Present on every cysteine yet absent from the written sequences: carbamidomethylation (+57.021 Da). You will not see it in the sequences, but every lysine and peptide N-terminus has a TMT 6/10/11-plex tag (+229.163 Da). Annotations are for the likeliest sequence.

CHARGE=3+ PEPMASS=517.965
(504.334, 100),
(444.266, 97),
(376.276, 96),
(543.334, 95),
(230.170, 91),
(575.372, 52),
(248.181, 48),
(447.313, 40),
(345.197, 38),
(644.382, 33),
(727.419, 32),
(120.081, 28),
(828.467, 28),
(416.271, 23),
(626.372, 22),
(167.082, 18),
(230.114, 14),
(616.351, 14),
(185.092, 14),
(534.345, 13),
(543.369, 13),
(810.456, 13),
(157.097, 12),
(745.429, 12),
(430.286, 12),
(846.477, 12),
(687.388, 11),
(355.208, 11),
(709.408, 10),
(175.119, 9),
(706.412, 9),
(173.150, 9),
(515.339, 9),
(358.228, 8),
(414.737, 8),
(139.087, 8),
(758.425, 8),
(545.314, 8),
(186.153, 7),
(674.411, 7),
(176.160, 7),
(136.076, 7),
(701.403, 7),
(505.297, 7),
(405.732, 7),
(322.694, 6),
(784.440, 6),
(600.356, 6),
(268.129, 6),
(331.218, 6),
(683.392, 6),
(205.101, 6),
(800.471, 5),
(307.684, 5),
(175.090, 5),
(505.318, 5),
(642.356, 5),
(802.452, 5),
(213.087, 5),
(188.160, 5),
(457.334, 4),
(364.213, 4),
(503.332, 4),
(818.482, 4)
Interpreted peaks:
- y1+ +K, 376.276
- y2+ +A, 447.313
- y3+ +G, 504.334
- y4+ +A, 575.372
- y5+ +M, 706.412
- b1+ +D, 345.197
- b2+ +V, 444.266
- b3+ +V, 543.334
- b4+ +T, 644.382
- b5+ +T, 745.429
- b6+ +T, 846.477
- y2-NH3+, 430.286
- b4-H2O+, 626.372
- b5-H2O+, 727.419
- b6-H2O+, 828.467
- a2+, 416.271
- a3+, 515.339
- a6+, 818.482
- intact tag, 230.170
Assignment: DVVTTTMAGAK, probability 0.99
Formula: C61[13C]8H120N14[15N]2O21S
Matched intensity: 66%
Cleavages seen: 10 of 10
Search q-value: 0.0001
Protein: Perilipin-2 (Plin2, P43883)
Position in protein: 117-127
Measured neutral mass: 1550.873 Da
Residues the ladder does not order: none

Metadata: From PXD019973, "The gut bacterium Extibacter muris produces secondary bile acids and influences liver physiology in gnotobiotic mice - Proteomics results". Sample species: Mus musculus. Recorded for this sample: material: liver. Digestion was done with trypsin. Data were collected on Q Exactive HF.